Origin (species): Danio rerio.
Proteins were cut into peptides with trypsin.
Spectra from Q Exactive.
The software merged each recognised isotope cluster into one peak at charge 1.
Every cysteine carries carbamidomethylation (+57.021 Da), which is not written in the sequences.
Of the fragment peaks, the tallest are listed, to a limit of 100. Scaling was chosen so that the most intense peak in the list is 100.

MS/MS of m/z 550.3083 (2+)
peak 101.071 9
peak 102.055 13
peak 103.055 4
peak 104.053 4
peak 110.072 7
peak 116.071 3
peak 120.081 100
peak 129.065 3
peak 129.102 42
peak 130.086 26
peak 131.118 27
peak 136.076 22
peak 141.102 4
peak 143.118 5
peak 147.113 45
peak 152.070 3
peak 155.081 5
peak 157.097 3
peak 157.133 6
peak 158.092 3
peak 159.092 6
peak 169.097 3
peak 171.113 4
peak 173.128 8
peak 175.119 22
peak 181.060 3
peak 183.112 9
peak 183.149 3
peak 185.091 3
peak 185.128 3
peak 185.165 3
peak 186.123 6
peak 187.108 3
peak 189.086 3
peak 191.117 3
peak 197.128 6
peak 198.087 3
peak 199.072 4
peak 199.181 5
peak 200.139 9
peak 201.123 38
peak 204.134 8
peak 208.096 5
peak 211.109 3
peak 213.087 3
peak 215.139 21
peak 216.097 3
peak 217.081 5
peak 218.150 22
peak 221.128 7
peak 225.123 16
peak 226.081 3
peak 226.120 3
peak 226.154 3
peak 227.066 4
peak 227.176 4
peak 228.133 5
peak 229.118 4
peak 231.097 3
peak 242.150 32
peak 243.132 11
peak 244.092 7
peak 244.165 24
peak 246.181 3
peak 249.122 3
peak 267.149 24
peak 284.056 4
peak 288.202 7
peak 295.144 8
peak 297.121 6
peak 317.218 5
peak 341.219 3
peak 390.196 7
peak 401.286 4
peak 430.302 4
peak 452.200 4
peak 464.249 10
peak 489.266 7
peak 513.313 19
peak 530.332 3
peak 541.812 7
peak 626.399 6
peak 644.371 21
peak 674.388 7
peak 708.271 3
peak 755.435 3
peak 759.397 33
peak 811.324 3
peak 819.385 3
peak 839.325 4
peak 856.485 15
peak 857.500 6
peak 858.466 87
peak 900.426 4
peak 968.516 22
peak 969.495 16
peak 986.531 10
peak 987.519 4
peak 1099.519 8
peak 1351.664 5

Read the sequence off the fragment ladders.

Precursor at m/z 550.3083 and 2+, hence neutral mass 1098.602 Da.

y series (read from the C-terminus; start 19.018, water plus a proton):
y1 175.119: +156.101 = R
y2 288.202: +113.083 = L/I
y3 401.286: +113.084 = L/I
y4 530.332: +129.046 = E
y5 644.371: +114.039 = N
y6 759.397: +115.026 = D
y7 858.466: +99.069 = V
y8 986.531: +128.065 = Q
From the last y ion to the intact peptide (MH+): 113.08 = L/I

Beginning at a proton (1.007), read the b ions from the N-terminus:
b2 242.150: +241.143 = perhaps L/I + Q (order unknown)
b3 341.219: +99.069 = V

Match = IQVDNELLR, mass (calc.) = 1098.603 Da. The ladders do not distinguish L from I.

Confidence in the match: 0.99
Peak annotations: 101.071 -> imm(Q), 102.055 -> imm(E), 158.092 -> y1-17, 175.119 -> y1, 225.123 -> b2-17, 242.150 -> b2, 288.202 -> y2, 341.219 -> b3, 401.286 -> y3, 530.332 -> y4, 644.371 -> y5, 759.397 -> y6, 858.466 -> y7, 968.516 -> y8-18, 969.495 -> y8-17, 986.531 -> y8